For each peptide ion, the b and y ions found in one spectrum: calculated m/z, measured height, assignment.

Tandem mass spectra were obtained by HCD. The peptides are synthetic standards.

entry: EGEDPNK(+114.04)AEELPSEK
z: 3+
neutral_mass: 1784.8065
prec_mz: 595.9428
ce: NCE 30
peakList:
- [147.113, 0.050, "y(1)"]
- [187.071, 0.060, "b(2)"]
- [230.624, 0.070, "y(4)^2+"]
- [276.155, 0.040, "y(2)"]
- [287.166, 0.030, "y(5)^2+"]
- [316.114, 0.010, "b(3)"]
- [363.187, 0.080, "y(3)"]
- [431.141, 0.040, "b(4)"]
- [442.691, 0.020, "b(7)^2+"]
- [460.240, 1.000, "y(4)"]
- [572.796, 0.080, "y(9)^2+"]
- [573.324, 0.260, "y(5)"]
- [629.817, 0.030, "y(10)^2+"]
- [642.237, 0.040, "b(6)"]
- [678.344, 0.570, "y(11)^2+"]
- [702.367, 0.390, "y(6)"]
- [735.857, 0.060, "y(12)^2+"]
- [800.378, 0.020, "y(13)^2+"]
- [828.889, 0.020, "y(14)^2+"]
- [831.409, 0.510, "y(7)"]
- [902.447, 0.340, "y(8)"]
- [955.412, 0.020, "b(8)"]
- [1144.584, 0.030, "y(9)"]

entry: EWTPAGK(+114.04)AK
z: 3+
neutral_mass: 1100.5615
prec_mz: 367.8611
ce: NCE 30
peakList:
- [147.113, 0.150, "y(1)"]
- [218.150, 0.280, "y(2)"]
- [230.648, 0.090, "y(3)^2+"]
- [259.158, 0.020, "y(4)^2+"]
- [294.677, 0.010, "y(5)^2+"]
- [316.129, 0.110, "b(2)"]
- [343.203, 0.970, "y(6)^2+"]
- [393.727, 0.090, "y(7)^2+"]
- [417.177, 0.140, "b(3)"]
- [460.288, 0.480, "y(3)"]
- [514.230, 0.020, "b(4)"]
- [517.309, 1.000, "y(4)"]
- [588.346, 0.970, "y(5)"]
- [685.399, 0.150, "y(6)"]

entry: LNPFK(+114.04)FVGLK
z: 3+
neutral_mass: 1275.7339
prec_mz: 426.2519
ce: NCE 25
peakList:
- [147.113, 0.070, "y(1)"]
- [228.134, 0.240, "b(2)"]
- [260.197, 0.020, "y(2)"]
- [317.218, 0.140, "y(3)"]
- [403.250, 0.020, "y(6)^2+"]
- [416.287, 0.070, "y(4)"]
- [472.255, 0.010, "b(4)"]
- [476.784, 0.040, "y(7)^2+"]
- [525.311, 1.000, "y(8)^2+"]
- [563.355, 0.130, "y(5)"]
- [582.332, 0.060, "y(9)^2+"]
- [805.493, 0.050, "y(6)"]
- [952.561, 0.050, "y(7)"]

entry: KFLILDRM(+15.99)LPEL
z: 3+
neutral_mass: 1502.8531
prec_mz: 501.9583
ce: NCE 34
peakList:
- [132.102, 1.000, "y(1)"]
- [276.171, 0.120, "b(2)"]
- [358.197, 0.280, "y(3)"]
- [389.255, 0.160, "b(3)"]
- [443.779, 0.080, "b(7)^2+"]
- [502.339, 0.670, "b(4)"]
- [517.297, 0.640, "b(8)^2+"]
- [573.839, 0.720, "b(9)^2+"]
- [615.423, 0.020, "b(5)"]
- [622.365, 0.070, "b(10)^2+"]
- [686.886, 0.260, "b(11)^2+"]
- [730.450, 0.050, "b(6)"]
- [886.551, 0.010, "b(7)"]
- [889.445, 0.020, "y(7)"]
- [1033.586, 0.070, "b(8)"]
- [1146.670, 0.020, "b(9)"]

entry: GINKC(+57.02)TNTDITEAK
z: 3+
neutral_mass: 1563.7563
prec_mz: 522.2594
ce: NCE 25
peakList:
- [147.113, 0.030, "y(1)"]
- [171.113, 0.250, "b(2)"]
- [218.150, 0.140, "y(2)"]
- [281.166, 0.020, "y(5)^2+"]
- [285.156, 0.030, "b(3)"]
- [347.193, 0.030, "y(3)"]
- [389.203, 0.050, "y(7)^2+"]
- [394.690, 0.040, "b(7)^2+"]
- [413.251, 0.010, "b(4)"]
- [445.213, 0.100, "b(8)^2+"]
- [448.240, 0.280, "y(4)"]
- [502.727, 0.050, "b(9)^2+"]
- [561.324, 0.270, "y(5)"]
- [573.281, 0.020, "b(5)"]
- [640.811, 0.120, "y(11)^2+"]
- [674.329, 0.050, "b(6)"]
- [676.351, 0.320, "y(6)"]
- [697.833, 1.000, "y(12)^2+"]
- [777.399, 0.210, "y(7)"]
- [788.372, 0.080, "b(7)"]
- [891.442, 0.040, "y(8)"]
- [992.490, 0.020, "y(9)"]
- [1004.447, 0.040, "b(9)"]
- [1152.520, 0.050, "y(10)"]

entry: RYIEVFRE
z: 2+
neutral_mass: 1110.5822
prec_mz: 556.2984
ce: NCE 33
peakList:
- [148.060, 0.110, "y(1)"]
- [281.653, 0.030, "b(4)^2+"]
- [304.162, 0.030, "y(2)"]
- [320.172, 0.060, "b(2)"]
- [433.256, 0.110, "b(3)"]
- [451.230, 0.100, "y(3)"]
- [482.772, 0.650, "b(7)^2+"]
- [550.298, 0.510, "y(4)"]
- [562.298, 0.840, "b(4)"]
- [661.367, 1.000, "b(5)"]
- [679.341, 0.270, "y(5)"]
- [792.425, 0.570, "y(6)"]
- [808.435, 0.590, "b(6)"]
- [955.488, 0.760, "y(7)"]

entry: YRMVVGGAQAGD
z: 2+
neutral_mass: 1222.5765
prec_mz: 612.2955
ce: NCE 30
peakList:
- [134.045, 0.400, "y(1)"]
- [191.066, 0.470, "y(2)"]
- [262.103, 0.370, "y(3)"]
- [320.172, 0.100, "b(2)"]
- [382.200, 0.140, "b(7)^2+"]
- [417.718, 0.320, "b(8)^2+"]
- [481.747, 0.300, "b(9)^2+"]
- [517.266, 0.280, "b(10)^2+"]
- [550.281, 0.380, "b(4)"]
- [649.349, 0.580, "b(5)"]
- [706.370, 0.290, "b(6)"]
- [763.392, 0.500, "b(7)"]
- [834.429, 0.730, "b(8)"]
- [962.488, 1.000, "b(9)"]
- [1033.525, 0.220, "b(10)"]

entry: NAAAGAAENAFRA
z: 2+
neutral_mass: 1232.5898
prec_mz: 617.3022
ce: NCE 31
peakList:
- [186.087, 0.670, "b(2)"]
- [246.156, 0.050, "y(2)"]
- [257.124, 0.620, "b(3)"]
- [328.162, 0.100, "b(4)"]
- [354.177, 0.030, "y(6)^2+"]
- [385.183, 0.050, "b(5)"]
- [389.696, 0.010, "y(7)^2+"]
- [393.224, 0.070, "y(3)"]
- [456.220, 0.050, "b(6)"]
- [464.262, 0.050, "y(4)"]
- [489.244, 0.020, "y(10)^2+"]
- [578.305, 0.160, "y(5)"]
- [707.347, 0.230, "y(6)"]
- [778.384, 0.420, "y(7)"]
- [849.421, 0.230, "y(8)"]
- [906.443, 1.000, "y(9)"]
- [977.480, 0.840, "y(10)"]
- [1048.517, 0.430, "y(11)"]

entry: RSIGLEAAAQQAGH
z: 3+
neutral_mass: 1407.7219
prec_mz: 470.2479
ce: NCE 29
peakList:
- [156.077, 0.830, "y(1)"]
- [213.098, 0.240, "y(2)"]
- [264.169, 0.020, "b(5)^2+"]
- [270.630, 0.080, "y(5)^2+"]
- [284.135, 0.270, "y(3)"]
- [306.148, 0.100, "y(6)^2+"]
- [328.690, 0.160, "b(6)^2+"]
- [364.208, 0.280, "b(7)^2+"]
- [377.186, 0.030, "y(8)^2+"]
- [399.727, 0.130, "b(8)^2+"]
- [412.194, 0.230, "y(4)"]
- [414.246, 0.350, "b(4)"]
- [527.330, 0.550, "b(5)"]
- [540.253, 0.230, "y(5)"]
- [583.302, 0.020, "y(12)^2+"]
- [611.290, 0.550, "y(6)"]
- [656.373, 1.000, "b(6)"]
- [682.327, 0.360, "y(7)"]
- [727.410, 0.740, "b(7)"]
- [753.364, 0.150, "y(8)"]
- [798.447, 0.400, "b(8)"]
- [869.484, 0.110, "b(9)"]
- [882.406, 0.020, "y(9)"]
- [997.543, 0.030, "b(10)"]

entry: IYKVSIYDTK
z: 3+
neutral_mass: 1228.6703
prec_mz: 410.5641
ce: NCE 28
peakList:
- [147.113, 0.220, "y(1)"]
- [248.160, 0.960, "y(2)"]
- [263.629, 0.050, "y(4)^2+"]
- [277.155, 0.050, "b(2)"]
- [320.171, 0.010, "y(5)^2+"]
- [363.187, 0.230, "y(3)"]
- [405.250, 0.020, "b(3)"]
- [477.269, 0.260, "y(8)^2+"]
- [504.318, 0.050, "b(4)"]
- [526.251, 0.490, "y(4)"]
- [558.800, 0.360, "y(9)^2+"]
- [591.350, 0.140, "b(5)"]
- [639.335, 0.120, "y(5)"]
- [704.434, 0.030, "b(6)"]
- [726.367, 0.590, "y(6)"]
- [825.435, 1.000, "y(7)"]
- [953.530, 0.050, "y(8)"]

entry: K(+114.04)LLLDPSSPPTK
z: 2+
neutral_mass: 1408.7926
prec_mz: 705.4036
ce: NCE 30
peakList:
- [147.113, 0.070, "y(1)"]
- [345.213, 0.050, "y(3)"]
- [356.229, 0.270, "b(2)"]
- [442.266, 0.720, "y(4)"]
- [469.313, 0.390, "b(3)"]
- [529.298, 0.080, "y(5)"]
- [582.397, 0.140, "b(4)"]
- [584.335, 0.040, "y(11)^2+"]
- [697.424, 0.200, "b(5)"]
- [713.383, 1.000, "y(7)"]
- [828.410, 0.340, "y(8)"]
- [941.494, 0.500, "y(9)"]
- [968.541, 0.100, "b(8)"]
- [1054.578, 0.740, "y(10)"]
- [1167.662, 0.170, "y(11)"]

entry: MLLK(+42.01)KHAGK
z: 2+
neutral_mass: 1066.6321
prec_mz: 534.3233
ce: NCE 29
peakList:
- [147.113, 0.190, "y(1)"]
- [204.134, 0.240, "y(2)"]
- [245.132, 0.730, "b(2)"]
- [275.171, 0.280, "y(3)"]
- [355.719, 0.080, "y(6)^2+"]
- [358.216, 0.090, "b(3)"]
- [412.261, 0.700, "y(7)^2+"]
- [432.760, 0.040, "b(7)^2+"]
- [461.271, 0.060, "b(8)^2+"]
- [468.803, 0.570, "y(8)^2+"]
- [528.321, 0.120, "b(4)"]
- [540.325, 0.490, "y(5)"]
- [656.416, 0.020, "b(5)"]
- [710.431, 0.620, "y(6)"]
- [823.515, 1.000, "y(7)"]
- [864.512, 0.140, "b(7)"]
- [921.534, 0.130, "b(8)"]
- [936.599, 0.210, "y(8)"]

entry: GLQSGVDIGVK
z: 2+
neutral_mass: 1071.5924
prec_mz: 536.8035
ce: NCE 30
peakList:
- [147.113, 0.180, "y(1)"]
- [171.113, 0.320, "b(2)"]
- [246.181, 0.040, "y(2)"]
- [299.171, 0.140, "b(3)"]
- [303.203, 0.270, "y(3)"]
- [386.203, 0.050, "b(4)"]
- [416.287, 0.340, "y(4)"]
- [451.751, 0.060, "y(9)^2+"]
- [531.314, 0.340, "y(5)"]
- [630.382, 0.090, "y(6)"]
- [687.404, 0.420, "y(7)"]
- [774.436, 1.000, "y(8)"]
- [902.494, 0.180, "y(9)"]

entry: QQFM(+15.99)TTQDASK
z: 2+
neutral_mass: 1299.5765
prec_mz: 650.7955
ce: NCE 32
peakList:
- [147.113, 0.310, "y(1)"]
- [234.145, 0.550, "y(2)"]
- [257.124, 0.300, "b(2)"]
- [305.182, 0.530, "y(3)"]
- [404.193, 0.070, "b(3)"]
- [420.209, 0.420, "y(4)"]
- [449.203, 0.060, "y(8)^2+"]
- [522.737, 0.150, "y(9)^2+"]
- [548.267, 0.300, "y(5)"]
- [551.228, 0.030, "b(4)"]
- [649.315, 0.640, "y(6)"]
- [750.363, 1.000, "y(7)"]
- [753.324, 0.010, "b(6)"]
- [897.398, 0.390, "y(8)"]
- [1044.467, 0.430, "y(9)"]
- [1154.478, 0.020, "b(10)"]
- [1172.525, 0.010, "y(10)"]